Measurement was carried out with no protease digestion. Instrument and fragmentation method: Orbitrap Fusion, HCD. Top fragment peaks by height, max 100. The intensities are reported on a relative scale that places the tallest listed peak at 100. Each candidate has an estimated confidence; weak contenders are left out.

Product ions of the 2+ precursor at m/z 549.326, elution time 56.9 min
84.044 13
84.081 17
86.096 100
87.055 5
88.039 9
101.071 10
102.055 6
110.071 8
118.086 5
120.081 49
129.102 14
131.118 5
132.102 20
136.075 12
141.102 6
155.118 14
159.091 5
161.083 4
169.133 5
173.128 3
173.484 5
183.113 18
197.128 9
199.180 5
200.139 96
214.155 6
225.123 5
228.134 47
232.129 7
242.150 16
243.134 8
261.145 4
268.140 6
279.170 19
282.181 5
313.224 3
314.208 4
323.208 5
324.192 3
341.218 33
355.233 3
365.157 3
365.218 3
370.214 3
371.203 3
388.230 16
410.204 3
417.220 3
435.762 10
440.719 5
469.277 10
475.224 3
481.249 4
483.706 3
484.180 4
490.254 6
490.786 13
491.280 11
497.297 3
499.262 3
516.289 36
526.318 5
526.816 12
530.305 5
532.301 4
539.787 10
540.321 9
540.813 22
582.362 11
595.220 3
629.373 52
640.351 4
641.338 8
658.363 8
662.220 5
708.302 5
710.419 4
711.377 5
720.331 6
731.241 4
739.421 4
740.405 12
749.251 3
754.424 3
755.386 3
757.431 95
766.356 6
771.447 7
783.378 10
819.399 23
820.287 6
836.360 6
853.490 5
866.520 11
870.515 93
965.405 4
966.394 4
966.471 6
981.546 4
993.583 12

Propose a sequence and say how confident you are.
NLLQIQRNV (confidence 99%)

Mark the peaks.
84.044	Imm-Q-NH3
86.096	Imm-L/I
87.055	a1
101.071	Imm-Q
118.086	y1
200.139	a2
214.155	LQ-CO internal
228.134	b2
232.129	y2
242.150	LQ internal
313.224	a3
323.208	b3-H2O
324.192	b3-NH3
341.218	b3
355.233	LLQ internal
371.203	y3-NH3
388.230	y3
435.762	y7^2+
469.277	b4
490.786	b8^2+
499.262	y4-NH3
516.289	y4
540.321	precursor-H2O^2+
540.813	precursor-NH3^2+
582.362	b5
629.373	y5
710.419	b6
740.405	y6-NH3
757.431	y6
853.490	y7-NH3
866.520	b7
870.515	y7

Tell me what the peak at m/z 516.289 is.
The ion y4 accounts for m/z 516.289: the last 4 residues (QRNV), charge 1+.